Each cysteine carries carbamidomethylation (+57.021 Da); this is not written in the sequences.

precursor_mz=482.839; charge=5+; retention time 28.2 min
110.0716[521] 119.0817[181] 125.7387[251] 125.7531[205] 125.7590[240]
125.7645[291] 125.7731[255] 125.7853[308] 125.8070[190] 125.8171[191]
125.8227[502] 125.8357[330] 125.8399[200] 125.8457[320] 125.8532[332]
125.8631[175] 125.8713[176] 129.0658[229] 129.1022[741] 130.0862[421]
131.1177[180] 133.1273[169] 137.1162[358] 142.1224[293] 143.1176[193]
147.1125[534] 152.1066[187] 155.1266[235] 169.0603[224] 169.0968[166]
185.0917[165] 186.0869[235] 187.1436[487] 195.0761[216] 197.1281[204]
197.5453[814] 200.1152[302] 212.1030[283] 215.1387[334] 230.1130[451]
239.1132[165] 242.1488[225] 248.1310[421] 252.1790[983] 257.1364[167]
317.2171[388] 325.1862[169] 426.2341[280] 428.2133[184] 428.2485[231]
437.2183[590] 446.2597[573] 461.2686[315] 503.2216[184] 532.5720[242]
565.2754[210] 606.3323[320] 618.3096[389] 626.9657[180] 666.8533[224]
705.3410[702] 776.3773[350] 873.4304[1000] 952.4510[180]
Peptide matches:
#1 LTQTSGQSTHTHKEPASGDEGIK at M+1: 90%
Mods: none; Molecular formula: C99H161N31O39; Bonds covered: 10 of 22; Source protein: Proliferation marker protein Ki-67 (MKI67, P46013); Position in protein: 2622-2644; Species: Homo sapiens; Precursor neutral mass: 2409.159 Da (M+1 peak)
Peak identities:
110.0716  imm. H
129.1022  y1-H2O
130.0862  y1-NH3
147.1125  y1
187.1436  a2
197.1281  b2-H2O
215.1387  b2
317.2171  y3
325.1862  b3-H2O
426.2341  b4-H2O
428.2133  y9-H2O++
428.2485  y4-H2O
437.2183  y9++
446.2597  y4
565.2754  y16+++
618.3096  y6
626.9657  y18+++
705.3410  y7
776.3773  y8
873.4304  y9

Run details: Source organism: Homo sapiens. Burkitt lymphoma cell lysates digested; whole proteome and phosphotyrosine-enriched peptides analysed by LC-MS/MS on a Q Exactive. Sample conditions: material: Burkitt lymphoma cells; extract: whole proteome; method: Q Exactive LC-MS/MS. Digestion of the proteins employed trypsin. The peptide ions were fragmented by HCD.